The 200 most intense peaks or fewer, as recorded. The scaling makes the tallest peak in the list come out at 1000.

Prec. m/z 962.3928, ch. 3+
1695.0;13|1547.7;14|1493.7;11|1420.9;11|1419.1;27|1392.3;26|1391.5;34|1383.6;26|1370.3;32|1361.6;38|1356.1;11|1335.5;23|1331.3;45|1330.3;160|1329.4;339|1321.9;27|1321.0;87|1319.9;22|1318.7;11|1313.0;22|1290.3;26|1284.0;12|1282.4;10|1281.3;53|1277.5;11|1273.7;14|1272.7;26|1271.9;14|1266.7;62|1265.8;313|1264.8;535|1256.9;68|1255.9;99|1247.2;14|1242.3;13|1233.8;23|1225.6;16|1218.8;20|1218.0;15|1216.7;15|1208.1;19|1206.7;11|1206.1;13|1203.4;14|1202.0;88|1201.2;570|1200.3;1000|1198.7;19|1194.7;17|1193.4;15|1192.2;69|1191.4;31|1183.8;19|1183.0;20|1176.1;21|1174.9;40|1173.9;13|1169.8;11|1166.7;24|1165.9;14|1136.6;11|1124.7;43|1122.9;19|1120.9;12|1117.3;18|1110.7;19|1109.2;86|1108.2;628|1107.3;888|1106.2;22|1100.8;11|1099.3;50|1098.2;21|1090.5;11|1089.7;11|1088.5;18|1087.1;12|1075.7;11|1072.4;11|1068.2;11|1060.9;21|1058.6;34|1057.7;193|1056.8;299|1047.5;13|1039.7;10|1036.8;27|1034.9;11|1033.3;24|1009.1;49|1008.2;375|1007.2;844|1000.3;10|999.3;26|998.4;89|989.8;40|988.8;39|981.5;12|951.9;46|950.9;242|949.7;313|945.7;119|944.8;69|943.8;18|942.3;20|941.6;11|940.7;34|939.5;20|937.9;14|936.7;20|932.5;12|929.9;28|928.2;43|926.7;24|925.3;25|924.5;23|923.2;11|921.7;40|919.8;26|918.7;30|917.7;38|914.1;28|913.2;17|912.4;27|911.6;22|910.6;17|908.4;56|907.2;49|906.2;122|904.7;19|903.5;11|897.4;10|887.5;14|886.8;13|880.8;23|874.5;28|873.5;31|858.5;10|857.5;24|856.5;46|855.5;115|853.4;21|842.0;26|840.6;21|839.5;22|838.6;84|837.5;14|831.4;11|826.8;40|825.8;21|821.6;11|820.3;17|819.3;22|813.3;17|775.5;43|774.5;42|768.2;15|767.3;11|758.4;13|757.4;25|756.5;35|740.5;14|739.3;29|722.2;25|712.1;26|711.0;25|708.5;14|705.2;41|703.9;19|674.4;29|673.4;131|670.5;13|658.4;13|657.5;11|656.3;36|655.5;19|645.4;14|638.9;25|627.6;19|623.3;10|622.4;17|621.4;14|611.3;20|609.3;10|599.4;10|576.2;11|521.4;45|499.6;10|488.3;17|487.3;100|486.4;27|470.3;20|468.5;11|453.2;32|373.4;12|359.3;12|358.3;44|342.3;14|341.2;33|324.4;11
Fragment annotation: 521.4 -> y4, 711.0 -> y11^2, 775.5 -> y12^2 +E, 906.2 -> y14^2 +C(cam)T, 1007.2 -> y16^2 +DS, 1056.8 -> y17^2 +V, 1107.3 -> y18^2 +T, 1200.3 -> y19^2 +W, 1264.8 -> y20^2 +E, 1329.4 -> y21^2 +E, 358.3 -> b3 +NNE, 487.3 -> b4 +E, 673.4 -> b5 +W, 774.5 -> b6 +T, 873.5 -> b7 +V, 1370.3 -> b22^2, 341.2 -> b3-NH3, 656.3 -> b5-NH3, 855.5 -> b7-H2O, 949.7 -> y15^2 or y8, 998.4 -> y16-H2O^2 or y16-NH3^2, 1255.9 -> y20-H2O^2 or y20-NH3^2, 359.3 -> b3 13C, 488.3 -> b4 13C, 657.5 -> b5-NH3 13C, 674.4 -> b5 13C, 856.5 -> b7-H2O 13C
Call: NNEEWTVDSC(cam)TEC(pam)HC(cam)QNSVTIC(cam)K - possible

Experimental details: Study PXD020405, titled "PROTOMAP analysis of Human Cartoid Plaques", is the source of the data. Source organism: Homo sapiens. Recorded for this sample: material: carotid atherosclerotic plaque tissue; clinical group: carotid atherosclerosis; method: SDS-PAGE in-gel tryptic digest, label-free LC-MS/MS; fraction: gel band 3. Enzyme used for proteolysis: trypsin. MS/MS fragmentation: CID. Fragments were measured at unit resolution, so match them within 0.5 m/z.